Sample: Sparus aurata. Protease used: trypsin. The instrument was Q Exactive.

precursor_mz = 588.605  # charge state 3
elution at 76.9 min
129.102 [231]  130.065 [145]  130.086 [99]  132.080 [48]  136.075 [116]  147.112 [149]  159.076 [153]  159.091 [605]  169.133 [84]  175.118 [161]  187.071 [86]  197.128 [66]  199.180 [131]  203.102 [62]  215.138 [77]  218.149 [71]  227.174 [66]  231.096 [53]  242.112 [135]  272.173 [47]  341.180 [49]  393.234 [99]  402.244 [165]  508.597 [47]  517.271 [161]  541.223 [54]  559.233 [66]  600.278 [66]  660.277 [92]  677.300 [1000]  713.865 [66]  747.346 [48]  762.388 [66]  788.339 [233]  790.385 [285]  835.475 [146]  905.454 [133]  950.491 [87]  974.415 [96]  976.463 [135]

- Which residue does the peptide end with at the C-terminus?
  R = arginine.

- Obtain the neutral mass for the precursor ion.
  1762.793 Da; that is (m/z − 1.00728) times 3.

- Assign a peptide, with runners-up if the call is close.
  DADKETQWIC(+57.02)DQVR
Certainty: very high

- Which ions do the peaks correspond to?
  [(159.076, "a2"), (159.091, "imm W"), (175.118, "y1"), (187.071, "b2"), (203.102, "ET-CO internal"), (231.096, "ET internal"), (402.244, "y3"), (517.271, "y4"), (541.223, "b5-H2O"), (559.233, "b5"), (660.277, "b6"), (677.300, "y5"), (788.339, "b7"), (790.385, "y6"), (974.415, "b8"), (976.463, "y7")]

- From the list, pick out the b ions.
  b2, b5, b6, b7 and b8.

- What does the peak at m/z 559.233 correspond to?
  m/z 559.233 represents b5, namely the first 5 residues (DADKE), charge 1+.

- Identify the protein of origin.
  Cystatin-B (LOC115570103, A0A671W695), residues 19 to 32 (shared; other genes: 1).

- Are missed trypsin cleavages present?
  n = 1; after K4.